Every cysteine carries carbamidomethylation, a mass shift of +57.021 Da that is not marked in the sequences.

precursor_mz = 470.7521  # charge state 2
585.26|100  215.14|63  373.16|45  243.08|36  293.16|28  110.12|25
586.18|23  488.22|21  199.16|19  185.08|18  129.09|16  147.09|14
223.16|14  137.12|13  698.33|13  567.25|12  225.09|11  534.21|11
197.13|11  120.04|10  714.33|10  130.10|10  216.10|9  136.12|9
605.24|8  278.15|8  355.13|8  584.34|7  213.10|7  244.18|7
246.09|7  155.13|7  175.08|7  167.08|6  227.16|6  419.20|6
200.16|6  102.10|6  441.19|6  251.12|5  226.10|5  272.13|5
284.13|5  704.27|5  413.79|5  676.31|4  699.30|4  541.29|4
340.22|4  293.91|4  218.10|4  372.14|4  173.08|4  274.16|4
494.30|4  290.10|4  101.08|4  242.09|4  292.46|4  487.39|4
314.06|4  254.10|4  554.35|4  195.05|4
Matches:
#1 ELIPDTSR[Label:13C(6)15N(4)]: 99%
Calculated mass: 939.4901 Da
Mass error: -0.5 ppm
Matched intensity: 54%
Species: Homo sapiens
Stretches of unproven order: E1-L2
Explained peaks: 185.08 = y1 +R[Label:13C(6)15N(4)]; 272.13 = y2 +S; 373.16 = y3 +T; 488.22 = y4 +D; 585.26 = y5 +P; 293.16 = y5^2; 698.33 = y6 +I; 243.08 = b2 +EL; 167.08 = y1-H2O; 254.10 = y2-H2O; 355.13 = y3-H2O; 567.25 = y5-H2O; 225.09 = b2-H2O; 102.10 = a1; 215.14 = a2; 586.18 = y5 13C; 699.30 = y6 13C

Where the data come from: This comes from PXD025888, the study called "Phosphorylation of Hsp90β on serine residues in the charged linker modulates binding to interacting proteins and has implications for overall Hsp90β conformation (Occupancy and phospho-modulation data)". The sample is from Homo sapiens. Recorded on Orbitrap Fusion. Fragment m/z values are accurate only to about 0.5.